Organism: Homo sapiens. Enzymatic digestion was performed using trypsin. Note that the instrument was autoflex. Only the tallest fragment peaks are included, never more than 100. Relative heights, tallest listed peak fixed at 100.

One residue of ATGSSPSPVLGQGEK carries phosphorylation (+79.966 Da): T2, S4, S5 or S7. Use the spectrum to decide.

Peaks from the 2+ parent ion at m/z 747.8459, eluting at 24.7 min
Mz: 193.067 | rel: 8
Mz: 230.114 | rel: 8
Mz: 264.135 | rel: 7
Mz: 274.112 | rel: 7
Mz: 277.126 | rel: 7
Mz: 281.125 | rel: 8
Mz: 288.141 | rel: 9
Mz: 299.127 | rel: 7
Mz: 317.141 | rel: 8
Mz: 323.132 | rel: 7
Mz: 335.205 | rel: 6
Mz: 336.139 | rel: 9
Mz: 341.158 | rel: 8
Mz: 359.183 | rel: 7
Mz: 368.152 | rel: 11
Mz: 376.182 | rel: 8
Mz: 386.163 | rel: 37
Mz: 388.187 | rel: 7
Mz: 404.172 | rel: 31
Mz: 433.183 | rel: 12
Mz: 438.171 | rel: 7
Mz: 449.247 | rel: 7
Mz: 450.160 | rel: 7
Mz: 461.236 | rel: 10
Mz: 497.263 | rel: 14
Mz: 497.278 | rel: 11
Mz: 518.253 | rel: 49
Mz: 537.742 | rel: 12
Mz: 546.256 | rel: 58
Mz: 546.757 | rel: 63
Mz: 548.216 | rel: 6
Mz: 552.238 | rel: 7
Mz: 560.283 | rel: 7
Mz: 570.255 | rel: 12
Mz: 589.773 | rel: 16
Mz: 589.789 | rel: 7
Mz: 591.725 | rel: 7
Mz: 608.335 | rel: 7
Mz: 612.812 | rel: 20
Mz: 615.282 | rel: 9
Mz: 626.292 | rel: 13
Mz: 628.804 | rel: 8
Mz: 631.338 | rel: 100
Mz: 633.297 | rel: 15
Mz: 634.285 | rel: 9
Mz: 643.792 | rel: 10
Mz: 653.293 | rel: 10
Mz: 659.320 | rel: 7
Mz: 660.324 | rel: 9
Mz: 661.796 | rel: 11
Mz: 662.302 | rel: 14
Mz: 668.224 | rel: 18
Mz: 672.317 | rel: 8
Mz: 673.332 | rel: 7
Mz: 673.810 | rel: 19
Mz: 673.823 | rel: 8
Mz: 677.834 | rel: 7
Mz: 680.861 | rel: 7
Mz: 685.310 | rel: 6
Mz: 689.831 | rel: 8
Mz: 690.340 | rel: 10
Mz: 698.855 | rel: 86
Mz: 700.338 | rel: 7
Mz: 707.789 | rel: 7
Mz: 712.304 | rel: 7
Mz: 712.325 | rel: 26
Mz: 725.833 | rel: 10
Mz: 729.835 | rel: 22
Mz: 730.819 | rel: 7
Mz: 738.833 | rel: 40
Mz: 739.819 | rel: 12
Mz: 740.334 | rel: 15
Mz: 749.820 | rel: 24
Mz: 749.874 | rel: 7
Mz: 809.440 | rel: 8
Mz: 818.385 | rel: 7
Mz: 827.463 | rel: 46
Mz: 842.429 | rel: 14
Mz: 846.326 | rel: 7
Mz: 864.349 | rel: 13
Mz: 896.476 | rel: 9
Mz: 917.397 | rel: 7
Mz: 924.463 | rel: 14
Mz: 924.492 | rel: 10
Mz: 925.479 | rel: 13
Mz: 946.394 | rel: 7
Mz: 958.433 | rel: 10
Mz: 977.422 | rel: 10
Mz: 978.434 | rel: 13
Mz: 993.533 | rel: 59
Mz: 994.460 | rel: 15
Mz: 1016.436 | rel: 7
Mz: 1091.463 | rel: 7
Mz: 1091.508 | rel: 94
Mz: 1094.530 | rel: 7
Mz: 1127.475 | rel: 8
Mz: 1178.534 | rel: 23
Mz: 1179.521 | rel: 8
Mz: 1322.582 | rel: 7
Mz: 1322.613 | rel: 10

Answer: S7 (ATGSSPS[+79.9663]PVLGQGEK). A modification at S7 accounts for b5 at 404.172, y10 2+ at 546.256 and y10 at 1091.508, whereas one at S5 does not. What is seen for b5 at 404.172, y10 2+ at 546.256 and y10 at 1091.508 fits S7 and does not fit S4. The signal assigned to b5 at 404.172, y10 2+ at 546.256 and y10 at 1091.508 is compatible with S7 and not with T2.

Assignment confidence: 99%
Fragment annotation: {"b3": 230.114, "b4": 317.141, "a5": 376.182, "b5-H2O": 386.163, "b5": 404.172, "y4": 461.236, "y10-H3PO4 2+": 497.278, "y5": 518.253, "y10-NH3 2+": 537.742, "y10 2+": 546.256, "y10 2+ M+1": 546.757, "b7-H3PO4": 570.255, "y11 2+": 589.773, "y13-H3PO4 2+": 612.812, "y6": 631.338, "y12 2+": 633.297, "y13-NH3 2+": 653.293, "y13 2+": 661.796, "y13 2+ M+1": 662.302, "b7": 668.224, "prec-H3PO4 2+": 698.855, "y14 2+": 712.325, "prec-H2O 2+": 738.833, "y8-H2O": 809.440, "y8": 827.463, "b9-H2O": 846.326, "b9": 864.349, "y9-H3PO4": 896.476, "b10": 977.422, "y10-H3PO4": 993.533, "y9": 994.460, "b11-H2O": 1016.436, "y10": 1091.508, "y11": 1178.534, "y13": 1322.613}